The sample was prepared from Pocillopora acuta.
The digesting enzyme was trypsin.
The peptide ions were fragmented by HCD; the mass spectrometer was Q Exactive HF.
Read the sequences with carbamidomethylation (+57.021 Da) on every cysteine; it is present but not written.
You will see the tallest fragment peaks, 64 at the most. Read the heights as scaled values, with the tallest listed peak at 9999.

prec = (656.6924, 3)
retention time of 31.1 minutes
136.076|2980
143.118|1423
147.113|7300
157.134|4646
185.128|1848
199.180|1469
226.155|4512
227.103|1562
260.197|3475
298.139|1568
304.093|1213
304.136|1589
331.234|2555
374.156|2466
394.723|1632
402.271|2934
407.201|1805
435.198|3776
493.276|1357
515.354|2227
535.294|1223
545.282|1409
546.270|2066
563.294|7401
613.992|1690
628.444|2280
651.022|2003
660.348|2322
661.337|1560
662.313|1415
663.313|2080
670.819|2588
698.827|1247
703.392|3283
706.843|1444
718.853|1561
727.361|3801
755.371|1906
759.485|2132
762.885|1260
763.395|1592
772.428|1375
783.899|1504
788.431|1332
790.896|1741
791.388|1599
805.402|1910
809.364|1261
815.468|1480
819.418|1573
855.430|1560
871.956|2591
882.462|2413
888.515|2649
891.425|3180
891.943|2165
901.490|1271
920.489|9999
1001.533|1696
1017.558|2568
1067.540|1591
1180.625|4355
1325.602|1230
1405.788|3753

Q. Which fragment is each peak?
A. y1 +K 147.113, y2 +I 260.197, y3 +A 331.234, y4 +A 402.271, y5 +I 515.354, y6 +I 628.444, y7 +M 759.485, y8 +E 888.515, y9 +E 1017.558, y10 +Y 1180.625, y12 +PK 1405.788, y12^2 703.392, y15^2 +AEH 871.956, y16^2 +P 920.489, y16^3 613.992, b2 +KP 226.155, b5 +AEH 563.294, b6 +P 660.348, b7 +K 788.431, b7^2 394.723, b11^2 670.819, b12^2 +I 727.361, b13^2 +I 783.899, b14^2 +A 819.418, b5-H2O 545.282, b5-NH3 546.270, b11-NH3^2 662.313, b12-NH3^2 718.853, a5 535.294, precursor-NH3^3 651.022, internal IA-CO 157.134, internal IA 185.128, internal PAE 298.139, internal PAEH 435.198, imm Y 136.076

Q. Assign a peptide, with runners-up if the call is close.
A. KPAEHPKYEEMIIAAIK
Est. probability: 99%
Other possibilities: none in contention